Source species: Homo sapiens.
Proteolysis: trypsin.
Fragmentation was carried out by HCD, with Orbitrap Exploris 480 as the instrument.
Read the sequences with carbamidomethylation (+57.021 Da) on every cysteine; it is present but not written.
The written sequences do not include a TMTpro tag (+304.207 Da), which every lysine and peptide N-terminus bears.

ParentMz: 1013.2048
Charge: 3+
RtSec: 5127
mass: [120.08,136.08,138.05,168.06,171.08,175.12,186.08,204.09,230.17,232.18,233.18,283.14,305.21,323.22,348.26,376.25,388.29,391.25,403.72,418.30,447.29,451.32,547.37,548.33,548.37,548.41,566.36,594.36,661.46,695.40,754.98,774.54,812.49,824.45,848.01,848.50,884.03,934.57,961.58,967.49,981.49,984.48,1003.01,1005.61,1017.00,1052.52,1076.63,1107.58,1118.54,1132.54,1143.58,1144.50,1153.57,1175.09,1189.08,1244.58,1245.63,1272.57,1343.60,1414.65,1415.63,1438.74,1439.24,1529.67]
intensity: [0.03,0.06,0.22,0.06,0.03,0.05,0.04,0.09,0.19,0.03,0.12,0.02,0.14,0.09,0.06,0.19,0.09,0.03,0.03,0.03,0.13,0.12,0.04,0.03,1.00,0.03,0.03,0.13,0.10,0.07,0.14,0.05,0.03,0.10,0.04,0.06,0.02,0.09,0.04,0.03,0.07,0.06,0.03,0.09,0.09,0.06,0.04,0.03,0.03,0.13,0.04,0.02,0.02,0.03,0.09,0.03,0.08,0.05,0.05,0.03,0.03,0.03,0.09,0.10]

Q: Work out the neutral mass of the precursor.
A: 3036.593 Da, calculated as (m/z − 1.00728) × 3.

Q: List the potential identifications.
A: AAFTECCQAADKAACLLPK (confidence 99%)

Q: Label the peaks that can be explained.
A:
- 120.08: imm(F)
- 305.21: tag ion
- 348.26: a1
- 376.25: b1
- 447.29: b2
- 451.32: y1
- 548.33: int DK
- 548.37: y2
- 566.36: a3
- 594.36: b3
- 661.46: y3
- 695.40: b4
- 754.98: y8++
- 774.54: y4
- 812.49: y9++
- 824.45: b5
- 848.01: y10++
- 848.50: y10++ 13C
- 934.57: y5
- 981.49: b12++
- 984.48: b6
- 1005.61: y6
- 1017.00: b13++
- 1052.52: b14++
- 1076.63: y7
- 1107.58: y14++
- 1132.54: b15++
- 1144.50: b7
- 1189.08: b16++
- 1244.58: a8
- 1245.63: b17++
- 1272.57: b8
- 1343.60: b9
- 1414.65: b10
- 1529.67: b11

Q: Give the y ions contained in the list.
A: y1, y2, y3, y4, y5, y6, y7, y8, y9, y10 and y14.

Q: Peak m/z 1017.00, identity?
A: mz=1017.00; ion=b13++; description=the first 13 residues (AAFTECCQAADKA), charge 2+